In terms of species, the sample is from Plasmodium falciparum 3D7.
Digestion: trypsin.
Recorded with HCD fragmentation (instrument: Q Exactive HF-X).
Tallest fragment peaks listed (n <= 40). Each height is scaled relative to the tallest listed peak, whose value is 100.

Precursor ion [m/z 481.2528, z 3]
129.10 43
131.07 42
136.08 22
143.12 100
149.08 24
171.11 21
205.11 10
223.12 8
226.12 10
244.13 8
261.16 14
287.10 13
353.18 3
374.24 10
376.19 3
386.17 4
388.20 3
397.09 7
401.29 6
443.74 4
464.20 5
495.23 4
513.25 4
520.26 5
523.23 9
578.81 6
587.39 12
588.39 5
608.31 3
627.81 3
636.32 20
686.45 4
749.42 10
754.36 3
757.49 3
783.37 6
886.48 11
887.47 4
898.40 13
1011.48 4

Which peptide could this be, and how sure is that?
AVDGNVHLFDINK - 0.99

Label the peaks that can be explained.
261.16 = y2 | 374.24 = y3 | 749.42 = y6 | 886.48 = y7 | 443.74 = y7^2 | 578.81 = y10^2 | 171.11 = b2 | 129.10 = y1-18 | 244.13 = y2-17 | 627.81 = y11-17^2 | 143.12 = a2 | 287.10 = internal DGN | 376.19 = internal LFD | 386.17 = internal VDGN | 513.25 = internal HLFD

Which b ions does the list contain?
b2.